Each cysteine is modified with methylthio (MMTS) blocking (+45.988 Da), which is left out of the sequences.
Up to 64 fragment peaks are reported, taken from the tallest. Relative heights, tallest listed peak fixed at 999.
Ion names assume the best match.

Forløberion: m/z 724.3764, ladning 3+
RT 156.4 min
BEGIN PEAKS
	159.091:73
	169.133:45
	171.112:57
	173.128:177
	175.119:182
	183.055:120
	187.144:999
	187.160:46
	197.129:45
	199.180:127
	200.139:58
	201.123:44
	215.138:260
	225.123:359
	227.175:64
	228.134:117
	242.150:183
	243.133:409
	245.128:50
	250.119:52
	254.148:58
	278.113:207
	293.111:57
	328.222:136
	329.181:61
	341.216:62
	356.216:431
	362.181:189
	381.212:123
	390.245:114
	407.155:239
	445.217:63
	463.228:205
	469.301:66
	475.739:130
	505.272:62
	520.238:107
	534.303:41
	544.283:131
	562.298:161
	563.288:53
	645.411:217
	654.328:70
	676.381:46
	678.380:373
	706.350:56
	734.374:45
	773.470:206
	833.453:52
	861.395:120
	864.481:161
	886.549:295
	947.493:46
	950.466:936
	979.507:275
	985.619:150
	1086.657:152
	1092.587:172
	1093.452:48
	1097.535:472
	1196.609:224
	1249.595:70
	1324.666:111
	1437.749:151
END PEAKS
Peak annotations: y1 (175.119) | a2 (187.144) | b2-H2O (197.129) | b2 (215.138) | b3 (329.181) | int. LQV (341.216) | int. EIL (356.216) | y3 (390.245) | int. NYE (407.155) | y8 2+ (475.739) | y4 (505.272) | int. LNYE (520.238) | y11-NH3 2+ (654.328) | y6 (706.350) | b6 (734.374) | y8 (950.466) | y9 (1097.535) | y10 (1196.609) | y11 (1324.666) | y12 (1437.749)
Call: TLNYEILQVFPFNSDSKR
ID confidence: confident, 99%
Modifications: none
Formula: C99H151N25O30
Share of listed intensity explained: 45%
Bond coverage: 11 of 17
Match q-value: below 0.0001
Protein: Phospholipid-transporting ATPase NEO1 (NEO1, P40527)
Residues: 629-646
Species: Saccharomyces cerevisiae
Measured neutral mass: 2170.107 Da
Order not shown by the fragments: T1-L2, Y4-I6, P11-F12, N13-S14, S16-K17

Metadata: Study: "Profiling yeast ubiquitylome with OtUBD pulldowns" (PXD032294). The sample material stems from Saccharomyces cerevisiae. Experimental condition: material: whole cell lysate, affinity pulldown eluate; medium: YPD; time: mid-exponential phase. enzyme=trypsin. Spectra from Q Exactive.